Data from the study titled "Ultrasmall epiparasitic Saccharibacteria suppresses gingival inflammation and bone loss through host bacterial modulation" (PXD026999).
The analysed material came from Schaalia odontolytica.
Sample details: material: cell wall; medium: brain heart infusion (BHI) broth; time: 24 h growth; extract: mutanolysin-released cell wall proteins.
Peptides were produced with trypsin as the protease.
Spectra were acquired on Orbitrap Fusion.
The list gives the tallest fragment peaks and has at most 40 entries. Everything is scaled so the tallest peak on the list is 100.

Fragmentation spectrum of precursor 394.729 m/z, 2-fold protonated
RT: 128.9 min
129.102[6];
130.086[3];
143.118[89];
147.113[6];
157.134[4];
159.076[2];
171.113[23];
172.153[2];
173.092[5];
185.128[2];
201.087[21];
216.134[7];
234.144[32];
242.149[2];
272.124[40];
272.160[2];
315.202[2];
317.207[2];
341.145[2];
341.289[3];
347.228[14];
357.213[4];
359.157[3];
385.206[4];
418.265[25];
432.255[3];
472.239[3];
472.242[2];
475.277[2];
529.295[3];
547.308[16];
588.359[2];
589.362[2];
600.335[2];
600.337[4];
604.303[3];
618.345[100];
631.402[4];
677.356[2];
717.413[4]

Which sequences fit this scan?
AVAEALSK (near certain)

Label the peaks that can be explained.
| m/z | ion |
|---|---|
| 129.10 | y1-H2O |
| 130.09 | y1-NH3 |
| 143.12 | a2 |
| 147.11 | y1 |
| 157.13 | internal AL-CO |
| 171.11 | b2 |
| 173.09 | internal AE-CO |
| 185.13 | internal AL |
| 201.09 | internal AE |
| 216.13 | y2-H2O |
| 234.14 | y2 |
| 242.15 | b3 |
| 272.12 | internal AEA |
| 272.16 | internal ALS |
| 347.23 | y3 |
| 385.21 | internal AEAL |
| 418.27 | y4 |
| 529.30 | y5-H2O |
| 547.31 | y5 |
| 600.34 | y6-H2O |
| 618.35 | y6 |
| 717.41 | y7 |